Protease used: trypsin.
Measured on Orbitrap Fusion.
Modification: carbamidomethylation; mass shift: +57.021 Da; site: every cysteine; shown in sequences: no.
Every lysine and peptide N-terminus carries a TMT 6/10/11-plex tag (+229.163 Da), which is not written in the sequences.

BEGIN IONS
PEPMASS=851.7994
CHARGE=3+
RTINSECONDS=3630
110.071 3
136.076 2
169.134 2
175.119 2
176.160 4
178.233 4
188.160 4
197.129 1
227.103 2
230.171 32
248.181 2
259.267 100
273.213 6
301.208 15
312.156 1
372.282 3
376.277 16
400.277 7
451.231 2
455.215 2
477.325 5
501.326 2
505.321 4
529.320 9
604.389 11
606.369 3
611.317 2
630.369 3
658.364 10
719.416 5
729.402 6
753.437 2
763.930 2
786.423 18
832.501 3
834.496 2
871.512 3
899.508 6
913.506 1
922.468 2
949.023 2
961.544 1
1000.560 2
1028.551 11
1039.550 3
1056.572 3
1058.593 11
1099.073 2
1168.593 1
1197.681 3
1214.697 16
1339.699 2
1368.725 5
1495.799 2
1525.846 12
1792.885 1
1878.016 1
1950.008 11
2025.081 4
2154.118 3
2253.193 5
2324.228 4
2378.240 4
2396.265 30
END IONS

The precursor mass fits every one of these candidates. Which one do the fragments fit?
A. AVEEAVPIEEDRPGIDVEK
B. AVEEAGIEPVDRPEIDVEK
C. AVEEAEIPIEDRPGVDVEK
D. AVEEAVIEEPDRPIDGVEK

AVEEAGIEPVDRPEIDVEK, labeled B.

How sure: confident, 99%
Peak assignments:
mz,ion
230.171,tag ion
786.423,b6
1214.697,y8
376.277,y1
301.208,b1
1525.846,y11
1950.008,b16
1028.551,b8
604.389,y3
1058.593,y7
658.364,b4
529.320,b3
400.277,b2
899.508,b7
273.213,a1
729.402,b5
2253.193,y18
719.416,y4
2025.081,y16
505.321,y2
2154.118,y17
1197.681,y8-NH3
630.369,a4
832.501,y5
372.282,a2
871.512,a7
455.215,int(PEID)
227.103,int(EP)
501.326,a3
1339.699,b11
169.134,int(PV-CO)
1495.799,b12
1000.560,a8
961.544,y6
312.156,int(PVD)
197.129,int(PV)
1878.016,y15-H2O